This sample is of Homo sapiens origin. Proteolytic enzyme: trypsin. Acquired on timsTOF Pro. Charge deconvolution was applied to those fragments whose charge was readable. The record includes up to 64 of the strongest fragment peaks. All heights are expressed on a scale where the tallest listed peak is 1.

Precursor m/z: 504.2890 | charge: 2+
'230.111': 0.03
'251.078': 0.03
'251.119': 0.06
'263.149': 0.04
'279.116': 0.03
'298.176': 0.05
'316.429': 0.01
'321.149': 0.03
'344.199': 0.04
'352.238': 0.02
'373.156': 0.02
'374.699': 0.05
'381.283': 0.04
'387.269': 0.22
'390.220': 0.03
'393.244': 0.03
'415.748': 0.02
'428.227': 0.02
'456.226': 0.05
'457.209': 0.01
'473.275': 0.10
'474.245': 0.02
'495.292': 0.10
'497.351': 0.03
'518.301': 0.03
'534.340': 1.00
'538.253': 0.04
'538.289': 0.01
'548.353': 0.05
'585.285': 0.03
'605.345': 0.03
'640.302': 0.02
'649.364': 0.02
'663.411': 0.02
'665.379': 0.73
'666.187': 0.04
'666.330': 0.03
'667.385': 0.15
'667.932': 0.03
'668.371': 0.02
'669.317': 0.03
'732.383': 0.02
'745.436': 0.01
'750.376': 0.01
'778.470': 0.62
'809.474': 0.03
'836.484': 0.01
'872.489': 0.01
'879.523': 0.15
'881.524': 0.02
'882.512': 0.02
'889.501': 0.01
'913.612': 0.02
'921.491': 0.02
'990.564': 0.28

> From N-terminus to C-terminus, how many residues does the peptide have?
Residue count: 8.

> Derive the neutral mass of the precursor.
The expression (m/z − 1.00728) × 2 evaluates to 1006.563 Da.

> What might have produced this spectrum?
QTLMFLVR
P(correct): 99%

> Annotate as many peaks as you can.
y3 387.269, y4 534.340, y5 665.379, y6 778.470, y7 879.523, b2 230.111, b4 474.245, b4-H2O 456.226, b4-NH3 457.209, prec-H2O++ 495.292, internal MF-CO 251.119, internal MF 279.116

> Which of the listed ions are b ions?
b2 and b4.

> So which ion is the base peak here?
m/z 534.340 corresponds to y4, i.e. the last 4 residues (FLVR), charge 1+.

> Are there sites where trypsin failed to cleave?
None.